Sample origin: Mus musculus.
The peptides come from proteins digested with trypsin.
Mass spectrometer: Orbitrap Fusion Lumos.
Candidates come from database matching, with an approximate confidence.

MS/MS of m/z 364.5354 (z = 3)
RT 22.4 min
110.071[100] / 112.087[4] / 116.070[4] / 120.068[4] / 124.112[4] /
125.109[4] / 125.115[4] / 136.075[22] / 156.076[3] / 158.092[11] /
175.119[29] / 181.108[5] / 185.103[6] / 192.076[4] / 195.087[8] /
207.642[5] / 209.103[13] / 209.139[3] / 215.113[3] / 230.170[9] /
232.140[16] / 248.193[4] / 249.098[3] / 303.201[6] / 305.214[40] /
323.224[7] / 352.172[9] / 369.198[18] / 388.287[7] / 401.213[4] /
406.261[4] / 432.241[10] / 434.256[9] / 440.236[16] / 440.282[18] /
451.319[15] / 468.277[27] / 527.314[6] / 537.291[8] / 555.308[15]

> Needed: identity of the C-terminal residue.
Arginine (R).

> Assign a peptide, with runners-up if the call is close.
[TMTpro]-YSPAHGR - firm

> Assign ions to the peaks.
- imm H, 110.071
- imm R-NH3, 112.087
- imm Y, 136.075
- y1-NH3, 158.092
- y1, 175.119
- int. AH-CO, 181.108
- y3^2+, 185.103
- int. HG, 195.087
- int. AH, 209.103
- y2-NH3, 215.113
- y2, 232.140
- whole tag, 305.214
- y3-NH3, 352.172
- y3, 369.198
- y4, 440.236
- a1, 440.282
- b1, 468.277
- a2, 527.314
- y5, 537.291
- b2, 555.308

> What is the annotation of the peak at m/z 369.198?
Ion y3 is the peak at m/z 369.198: the last 3 residues (HGR), charge 1+.

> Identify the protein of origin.
Ankyrin repeat and LEM domain-containing protein 2 (Ankle2, Q6P1H6), residues 944 to 950.